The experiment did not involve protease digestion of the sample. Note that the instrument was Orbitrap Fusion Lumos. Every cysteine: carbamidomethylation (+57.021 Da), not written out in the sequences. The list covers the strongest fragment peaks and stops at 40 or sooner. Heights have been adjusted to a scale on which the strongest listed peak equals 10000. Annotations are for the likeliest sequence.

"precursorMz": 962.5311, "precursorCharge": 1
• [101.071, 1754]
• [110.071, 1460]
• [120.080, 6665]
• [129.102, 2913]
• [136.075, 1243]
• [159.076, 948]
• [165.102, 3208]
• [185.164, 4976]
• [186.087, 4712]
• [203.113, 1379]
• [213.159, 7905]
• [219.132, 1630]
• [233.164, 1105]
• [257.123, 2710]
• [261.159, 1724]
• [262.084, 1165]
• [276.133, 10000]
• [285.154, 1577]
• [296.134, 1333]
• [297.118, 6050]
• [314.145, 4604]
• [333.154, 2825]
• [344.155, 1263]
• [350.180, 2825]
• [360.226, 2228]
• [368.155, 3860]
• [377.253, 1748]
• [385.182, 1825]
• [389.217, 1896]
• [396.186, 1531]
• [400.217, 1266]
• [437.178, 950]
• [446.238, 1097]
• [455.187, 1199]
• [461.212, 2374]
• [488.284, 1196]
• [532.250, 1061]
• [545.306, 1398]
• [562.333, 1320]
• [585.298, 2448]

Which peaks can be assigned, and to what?
219.132 → y2 +SL
213.159 → b2 +VL
360.226 → b3 +F
488.284 → b4 +Q
545.306 → b5 +G
400.217 → y4-H2O
585.298 → y6-H2O
185.164 → a2
257.123 → int. GQA
314.145 → int. QGQ
333.154 → int. FQG
344.155 → int. GQAS
385.182 → int. QGQA
389.217 → int. LFQ
446.238 → int. LFQG
461.212 → int. FQGQ
101.071 → immonium Q
120.080 → immonium F

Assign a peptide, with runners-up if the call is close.
#1 VLFQGQASL | secure, 99%